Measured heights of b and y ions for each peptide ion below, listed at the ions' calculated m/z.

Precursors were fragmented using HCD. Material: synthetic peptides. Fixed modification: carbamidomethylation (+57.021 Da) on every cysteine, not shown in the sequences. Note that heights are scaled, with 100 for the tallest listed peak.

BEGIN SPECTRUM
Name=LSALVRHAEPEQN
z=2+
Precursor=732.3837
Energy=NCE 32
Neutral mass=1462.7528
|Mass|Abund|label|
|:---|:---|:---|
|133.061|8|y1|
|201.123|6|b2|
|261.119|28|y2|
|272.160|11|b3|
|385.245|6|b4|
|390.162|3|y3|
|424.759|4|b8(2+)|
|484.313|2|b5|
|487.215|62|y4|
|489.280|22|b9(2+)|
|537.806|12|b10(2+)|
|540.265|1|y9(2+)|
|596.807|2|y10(2+)|
|602.328|22|b11(2+)|
|616.257|3|y5|
|632.326|2|y11(2+)|
|640.414|14|b6|
|666.357|18|b12(2+)|
|675.842|5|y12(2+)|
|777.473|12|b7|
|824.353|3|y7|
|848.510|18|b8|
|977.553|100|b9|
|980.454|10|y8|
|1074.605|1|b10|
|1079.523|7|y9|
|1192.607|3|y10|
|1203.648|17|b11|
|1263.644|3|y11|
|1331.707|2|b12|
|1350.676|1|y12|
END SPECTRUM

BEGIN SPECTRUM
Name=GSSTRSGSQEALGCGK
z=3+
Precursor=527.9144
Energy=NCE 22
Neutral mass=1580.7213
|Mass|Abund|label|
|:---|:---|:---|
|145.061|13|b2|
|267.639|8|y5(2+)|
|303.157|4|y6(2+)|
|364.165|3|y3|
|421.186|100|y4|
|424.696|22|b9(2+)|
|431.708|10|y8(2+)|
|475.224|14|y9(2+)|
|489.218|67|b10(2+)|
|524.736|74|b11(2+)|
|534.270|85|y5|
|581.278|29|b12(2+)|
|605.308|66|y6|
|609.789|3|b13(2+)|
|625.301|9|y12(2+)|
|633.295|3|b7|
|675.825|15|y13(2+)|
|719.341|70|y14(2+)|
|720.327|24|b8|
|734.350|43|y7|
|848.386|12|b9|
|977.428|4|b10|
|1048.465|12|b11|
END SPECTRUM

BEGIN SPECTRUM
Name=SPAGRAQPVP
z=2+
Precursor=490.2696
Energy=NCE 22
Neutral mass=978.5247
|Mass|Abund|label|
|:---|:---|:---|
|116.071|30|y1|
|185.092|2|b2|
|256.129|2|b3|
|312.192|4|y3|
|334.677|5|b7(2+)|
|383.204|33|b8(2+)|
|432.738|100|b9(2+)|
|668.347|15|b7|
|795.447|3|y8|
|864.469|51|b9|
END SPECTRUM

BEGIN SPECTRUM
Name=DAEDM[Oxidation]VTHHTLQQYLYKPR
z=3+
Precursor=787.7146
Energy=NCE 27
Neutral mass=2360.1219
|Mass|Abund|label|
|:---|:---|:---|
|175.119|7|y1|
|187.071|57|b2|
|272.172|36|y2|
|316.114|17|b3|
|400.267|32|y3|
|420.242|10|y6(2+)|
|431.141|21|b4|
|484.272|15|y7(2+)|
|526.709|9|b9(2+)|
|548.301|21|y8(2+)|
|563.330|88|y4|
|577.233|33|b10(2+)|
|578.176|14|b5|
|604.843|14|y9(2+)|
|633.775|32|b11(2+)|
|655.367|17|y10(2+)|
|676.414|91|y5|
|677.245|9|b6|
|697.804|82|b12(2+)|
|723.896|47|y11(2+)|
|761.833|90|b13(2+)|
|792.426|49|y12(2+)|
|839.477|83|y6|
|842.950|100|y13(2+)|
|892.484|52|y14(2+)|
|899.907|47|b15(2+)|
|915.351|6|b8|
|966.001|35|y15(2+)|
|967.536|67|y7|
|981.439|21|b16(2+)|
|1023.515|72|y16(2+)|
|1045.486|8|b17(2+)|
|1052.410|10|b9|
|1088.036|34|y17(2+)|
|1095.595|57|y8|
|1153.458|6|b10|
|1208.679|15|y9|
|1266.542|14|b11|
|1309.726|10|y10|
|1394.600|12|b12|
END SPECTRUM

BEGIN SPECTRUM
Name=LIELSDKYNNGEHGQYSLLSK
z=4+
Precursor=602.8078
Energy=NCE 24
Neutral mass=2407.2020
|Mass|Abund|label|
|:---|:---|:---|
|147.113|1|y1|
|227.175|18|b2|
|234.145|1|y2|
|347.229|1|y3|
|356.218|4|b3|
|469.302|1|b4|
|516.777|2|y9(2+)|
|537.258|1|y14(3+)|
|547.345|1|y5|
|579.957|1|y15(3+)|
|581.299|1|y10(2+)|
|609.809|1|y11(2+)|
|618.299|1|y16(3+)|
|647.310|12|y17(3+)|
|666.831|1|y12(2+)|
|685.004|18|y18(3+)|
|710.408|1|y6|
|723.852|1|y13(2+)|
|728.019|100|y19(3+)|
|765.713|13|y20(3+)|
|805.384|1|y14(2+)|
|869.431|1|y15(2+)|
|895.488|1|y8|
|926.945|1|y16(2+)|
|970.461|1|y17(2+)|
|974.955|1|b17(2+)|
|1032.547|1|y9|
END SPECTRUM